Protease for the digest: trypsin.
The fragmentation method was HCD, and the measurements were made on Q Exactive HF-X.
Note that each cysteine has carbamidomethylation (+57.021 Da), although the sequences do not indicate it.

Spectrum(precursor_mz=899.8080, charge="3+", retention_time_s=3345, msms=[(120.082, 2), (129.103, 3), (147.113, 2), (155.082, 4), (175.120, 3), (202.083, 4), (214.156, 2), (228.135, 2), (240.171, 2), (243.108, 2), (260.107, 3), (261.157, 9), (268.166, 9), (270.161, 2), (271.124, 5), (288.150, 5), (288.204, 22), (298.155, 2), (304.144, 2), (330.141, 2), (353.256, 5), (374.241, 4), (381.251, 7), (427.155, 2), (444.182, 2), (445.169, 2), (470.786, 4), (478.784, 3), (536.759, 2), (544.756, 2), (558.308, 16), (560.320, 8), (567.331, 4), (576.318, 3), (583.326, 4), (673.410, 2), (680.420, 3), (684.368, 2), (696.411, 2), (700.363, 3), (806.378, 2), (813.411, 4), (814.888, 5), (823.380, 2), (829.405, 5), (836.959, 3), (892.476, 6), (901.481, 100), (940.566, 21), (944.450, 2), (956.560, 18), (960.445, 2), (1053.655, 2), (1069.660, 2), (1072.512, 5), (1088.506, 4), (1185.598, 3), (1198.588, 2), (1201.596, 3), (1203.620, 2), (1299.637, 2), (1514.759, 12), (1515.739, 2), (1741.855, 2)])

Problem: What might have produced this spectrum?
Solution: MRPWLEMQINSNQIP[+15.9949]GLIWINK
Assignment confidence: very likely
Also possible: MRPWLEM[+15.9949]QINSNQIPGLIWINK - long shot

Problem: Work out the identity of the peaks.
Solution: 129.103 is y1-H2O; 147.113 is y1; 261.157 is y2; 271.124 is b2-NH3; 288.150 is b2; 330.141 is SNQ internal; 374.241 is y3; 478.784 is y8^2+; 536.759 is b8^2+; 560.320 is y4; 583.326 is P[+15.9949]GLIW internal; 673.410 is y5; 684.368 is b5; 696.411 is P[+15.9949]GLIWI internal; 806.378 is b13-NH3^2+; 813.411 is b6; 814.888 is b13^2+; 944.450 is b7; 956.560 is y8; 1072.512 is b8; 1185.598 is b9; 1299.637 is b10; 1741.855 is b14

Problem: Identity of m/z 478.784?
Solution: The peak at m/z 478.784 is y8^2+: the last 8 residues (PGLIWINK), charge 2+.

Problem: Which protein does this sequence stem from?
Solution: Interferon regulatory factor 1 (IRF1, P10914), residues 8 to 29.